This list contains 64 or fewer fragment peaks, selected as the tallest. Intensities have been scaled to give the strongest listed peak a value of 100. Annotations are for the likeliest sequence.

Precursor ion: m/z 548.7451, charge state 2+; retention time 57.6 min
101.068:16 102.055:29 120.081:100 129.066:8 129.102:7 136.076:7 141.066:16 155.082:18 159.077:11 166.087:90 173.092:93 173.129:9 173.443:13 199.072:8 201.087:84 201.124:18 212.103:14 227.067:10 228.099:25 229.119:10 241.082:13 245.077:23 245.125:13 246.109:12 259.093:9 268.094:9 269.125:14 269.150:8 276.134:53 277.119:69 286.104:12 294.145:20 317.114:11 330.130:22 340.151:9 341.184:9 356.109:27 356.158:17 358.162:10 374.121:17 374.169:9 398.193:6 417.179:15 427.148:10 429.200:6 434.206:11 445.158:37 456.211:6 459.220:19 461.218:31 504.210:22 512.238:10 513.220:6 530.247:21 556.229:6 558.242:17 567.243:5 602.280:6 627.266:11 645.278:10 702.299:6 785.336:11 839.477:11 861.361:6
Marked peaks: 102.06: imm E, 120.08: imm F, 141.07: int(GT-H2O), 159.08: int(GT), 166.09: y(1)+, 173.09: a(2)+, 173.13: int(LS-CO), 201.09: b(2)+, 201.12: int(LS), 227.07: int(ED-H2O), 228.10: int(SGT-H2O), 229.12: int(DL), 241.08: int(EE-H2O), 245.08: int(ED), 246.11: int(SGT), 259.09: int(EE), 276.13: y(2)-H2O+, 277.12: y(2)-NH3+, 294.15: y(2)+, 330.13: b(3)+, 340.15: int(EDL-H2O), 356.11: int(EED-H2O), 358.16: int(EDL), 374.12: int(EED), 374.17: int(SGTQ), 427.15: b(4)-H2O+, 434.21: y(4)-H2O+, 445.16: b(4)+, 530.25: a(5)+, 558.24: b(5)+, 627.27: b(6)-H2O+, 645.28: b(6)+, 702.30: b(7)+, 785.34: b(8)-H2O+
Proposed peptide: AEEDLSGTQF (prob. 0.99)
Elemental formula: C46H69N11O20; Calculated mass: 1095.4720 Da; Precursor error: +3.3 ppm; Intensity explained: 73%; Bonds covered: 8 of 9; Protein match: Next to BRCA1 gene 1 protein (NBR1, Q14596)

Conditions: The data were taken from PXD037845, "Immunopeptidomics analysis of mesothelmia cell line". The sample was sourced from Homo sapiens. Peptides analyzed as is, no protease digest. Acquired on Orbitrap Fusion.